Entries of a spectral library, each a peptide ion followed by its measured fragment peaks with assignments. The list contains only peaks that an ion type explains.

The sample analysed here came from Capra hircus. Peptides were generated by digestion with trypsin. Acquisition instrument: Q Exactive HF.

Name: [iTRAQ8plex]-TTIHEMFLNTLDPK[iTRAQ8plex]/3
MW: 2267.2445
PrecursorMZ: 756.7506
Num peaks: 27
102.055 3 immonium E
110.071 55 immonium H
188.103 3 internal NT-CO
216.098 4 internal NT
274.689 7 y2++
279.116 2 internal MF
305.210 6 intact tag
379.228 48 b4++
406.256 5 b1
434.745 2 b5-H2O++
443.749 100 b5++
451.314 16 y1
479.305 2 a2
489.294 7 b2-H2O
507.306 12 b2
509.270 33 b6++
548.367 68 y2
582.801 13 b7++
592.395 7 a3
602.377 9 b3-H2O
620.389 35 b3
663.392 2 y3
687.364 2 b9-H2O++
858.491 3 a5
886.487 9 b5
1017.533 3 b6
1164.593 4 b7
How sure: 99%

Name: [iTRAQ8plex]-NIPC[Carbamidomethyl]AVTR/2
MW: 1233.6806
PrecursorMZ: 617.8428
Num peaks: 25
112.087 7 immonium R-NH3
158.092 10 y1-NH3
175.119 56 y1
230.096 8 internal PC[Carbamidomethyl]-CO
258.090 22 internal PC[Carbamidomethyl]
259.139 10 y2-NH3
276.167 10 y2
305.210 7 intact tag
329.128 46 internal PC[Carbamidomethyl]A
391.258 12 a1
419.252 100 b1
428.196 28 internal PC[Carbamidomethyl]AV
446.273 10 y4
504.343 17 a2
529.241 4 internal PC[Carbamidomethyl]AVT
532.338 39 b2
606.301 7 y5
609.340 5 parent-NH3++
686.329 18 y6-NH3
703.355 93 y6
789.421 7 b4
799.409 4 y7-NH3
816.440 21 y7
832.467 4 a5
860.462 8 b5
How sure: 99%

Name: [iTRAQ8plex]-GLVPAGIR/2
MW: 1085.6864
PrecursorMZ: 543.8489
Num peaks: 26
112.087 11 immonium R-NH3
141.103 9 internal PA-CO
143.118 17 internal GI-CO
158.092 28 y1-NH3
169.097 19 internal PA
171.113 16 internal GI
175.119 100 y1
226.119 54 internal PAG
271.175 13 y2-NH3
328.197 22 y3-NH3
339.202 28 internal PAGI
345.223 11 y3
362.229 69 b1
399.234 13 y4-NH3
416.262 6 y4
447.319 44 a2
475.314 91 b2
496.288 84 y5-NH3
513.314 89 y5
546.385 20 a3
574.382 69 b3
595.355 8 y6-NH3
612.383 30 y6
725.467 21 y7
742.473 6 b5
799.490 14 b6
How sure: 99%

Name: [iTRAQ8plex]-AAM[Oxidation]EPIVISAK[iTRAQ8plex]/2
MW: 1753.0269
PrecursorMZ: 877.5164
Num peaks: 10
305.210 27 intact tag
376.246 100 b1
447.285 79 b2
451.312 67 y1
609.390 35 y3
659.365 69 b4-CH4SO
722.464 31 y4
723.361 52 b4
821.532 33 y5
1031.676 40 y7
How sure: 99%

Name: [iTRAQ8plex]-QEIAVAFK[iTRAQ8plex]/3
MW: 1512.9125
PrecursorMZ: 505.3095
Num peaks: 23
101.071 2 immonium Q
102.055 10 immonium E
143.118 9 internal AV-CO
171.113 7 internal AV
299.694 3 y2++
305.208 9 intact tag
405.272 3 a1
433.267 38 b1
451.313 42 y1
534.314 12 a2
545.282 2 b2-NH3
562.309 100 b2
598.382 24 y2
647.398 7 a3
669.419 17 y3
675.393 39 b3
718.434 4 a4
746.430 48 b4
768.488 3 y4
817.504 2 a5
839.523 3 y5
845.498 7 b5
916.537 2 b6
How sure: 99%